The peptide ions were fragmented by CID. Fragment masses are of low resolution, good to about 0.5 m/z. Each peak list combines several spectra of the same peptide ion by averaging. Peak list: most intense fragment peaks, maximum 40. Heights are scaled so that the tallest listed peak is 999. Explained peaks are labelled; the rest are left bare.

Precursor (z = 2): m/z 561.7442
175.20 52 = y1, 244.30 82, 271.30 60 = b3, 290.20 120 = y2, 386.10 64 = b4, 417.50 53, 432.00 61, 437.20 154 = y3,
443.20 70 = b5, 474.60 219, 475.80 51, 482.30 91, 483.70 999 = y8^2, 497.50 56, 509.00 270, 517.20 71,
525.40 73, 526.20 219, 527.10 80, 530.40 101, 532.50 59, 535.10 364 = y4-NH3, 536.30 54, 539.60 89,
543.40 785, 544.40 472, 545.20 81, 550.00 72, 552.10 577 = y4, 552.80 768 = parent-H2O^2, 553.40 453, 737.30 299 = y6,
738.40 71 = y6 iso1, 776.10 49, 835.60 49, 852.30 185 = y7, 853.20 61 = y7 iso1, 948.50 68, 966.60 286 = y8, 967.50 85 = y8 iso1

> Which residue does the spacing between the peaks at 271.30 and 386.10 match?
Peak-to-peak difference 114.80; matches aspartate (D), residue mass 115.03.

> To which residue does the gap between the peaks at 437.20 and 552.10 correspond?
Gap: 114.90 | Match: aspartate (D) | Residue mass: 115.03

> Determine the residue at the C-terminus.
That is arginine (R).

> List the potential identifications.
GVNDGQDFDR (0.99)

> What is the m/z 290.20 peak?
Ion y2 is the peak at m/z 290.20: the last 2 residues (DR), charge 1+.

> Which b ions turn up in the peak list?
b3, b4 and b5.

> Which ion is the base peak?
It is y8^2 at m/z 483.70: the last 8 residues (NDGQDFDR), charge 2+.